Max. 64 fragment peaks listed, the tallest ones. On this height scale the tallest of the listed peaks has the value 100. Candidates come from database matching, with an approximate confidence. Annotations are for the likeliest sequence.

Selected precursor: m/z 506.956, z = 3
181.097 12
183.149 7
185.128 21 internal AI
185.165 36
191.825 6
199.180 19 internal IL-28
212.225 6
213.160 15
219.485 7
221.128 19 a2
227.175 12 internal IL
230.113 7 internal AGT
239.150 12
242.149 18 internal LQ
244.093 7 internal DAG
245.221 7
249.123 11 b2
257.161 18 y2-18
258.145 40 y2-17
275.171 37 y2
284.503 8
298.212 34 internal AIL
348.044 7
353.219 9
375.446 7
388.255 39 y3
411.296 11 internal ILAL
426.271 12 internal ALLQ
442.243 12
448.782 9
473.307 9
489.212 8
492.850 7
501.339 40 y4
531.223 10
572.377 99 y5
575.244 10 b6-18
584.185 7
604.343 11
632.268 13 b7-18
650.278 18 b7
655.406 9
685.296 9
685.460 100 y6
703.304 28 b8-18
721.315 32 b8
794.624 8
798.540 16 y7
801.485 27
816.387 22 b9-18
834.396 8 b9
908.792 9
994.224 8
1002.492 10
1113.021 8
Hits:
  FTDAGTGAILALLQK (0.99)
Modifications: none
Molecular formula: C69H115N17O21
Calculated mass: 1517.8453 Da
Intensity explained: 70%
Cleavages seen: 8 of 14
Protein match: Anthranilate phosphoribosyltransferase (trpD, Q8KC17)
Position in protein: 33-47
Order not fixed by the main ion series: F1-T2, D3-G7, Q14-K15

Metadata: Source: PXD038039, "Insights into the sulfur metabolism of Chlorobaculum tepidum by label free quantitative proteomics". Sampled organism(s): Chlorobaculum tepidum TLS. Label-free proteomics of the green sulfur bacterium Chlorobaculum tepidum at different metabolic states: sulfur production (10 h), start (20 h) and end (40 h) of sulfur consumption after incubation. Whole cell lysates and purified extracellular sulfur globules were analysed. Protease for the digest: trypsin. Tandem mass spectra were obtained by HCD.